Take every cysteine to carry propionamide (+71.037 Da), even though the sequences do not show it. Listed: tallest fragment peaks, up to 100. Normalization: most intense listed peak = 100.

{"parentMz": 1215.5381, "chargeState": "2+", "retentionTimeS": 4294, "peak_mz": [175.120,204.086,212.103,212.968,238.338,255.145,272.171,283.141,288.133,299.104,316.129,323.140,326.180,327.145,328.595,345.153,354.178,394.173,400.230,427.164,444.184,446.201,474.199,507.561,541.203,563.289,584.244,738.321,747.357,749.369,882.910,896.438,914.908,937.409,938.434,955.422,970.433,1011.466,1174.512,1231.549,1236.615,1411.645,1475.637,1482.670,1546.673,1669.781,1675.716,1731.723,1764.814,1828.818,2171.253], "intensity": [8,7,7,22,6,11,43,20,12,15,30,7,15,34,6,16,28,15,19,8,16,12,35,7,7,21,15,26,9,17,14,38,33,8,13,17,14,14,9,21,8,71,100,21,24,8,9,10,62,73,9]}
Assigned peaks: 175.120 = y(1) | 212.103 = int PGG | 255.145 = y(2)-NH3 | 272.171 = y(2) | 283.141 = int QPG | 288.133 = int TW | 316.129 = int WE | 327.145 = b(3)-H2O | 345.153 = b(3) | 354.178 = int PGGAA | 400.230 = y(3) | 444.184 = int WEQ | 446.201 = a(4) | 474.199 = b(4) | 563.289 = y(4) | 584.244 = b(5)-H2O | 738.321 = y(11)^2 | 749.369 = y(5) | 882.910 = y(16)-CH4SO^2 | 896.438 = y(6) | 914.908 = y(16)^2 | 937.409 = b(10)-H2O | 955.422 = b(10) | 970.433 = y(17)-NH3^2 | 1011.466 = y(7) | 1174.512 = y(8) | 1231.549 = y(9) | 1411.645 = y(11)-CH4SO | 1475.637 = y(11) | 1482.670 = y(12)-CH4SO | 1546.673 = y(12) | 1764.814 = y(16)-CH4SO | 1828.818 = y(16)
First choice: GTWEQPGGAAPM(+15.99)GYDFWYQPR
Confidence: 99%
Precursor error: +3.3 ppm | Cleavages seen: 14 of 20 | Protein's organism: Bos taurus | Precursor neutral mass: 2429.062 Da

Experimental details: The sample comes from Bos taurus. Sample conditions: strain: German Holstein; material: kidney cortex and medulla; medium: total mixed ration, 15% crude protein. Peptides were produced with trypsin as the protease. Spectra from Q Exactive HF.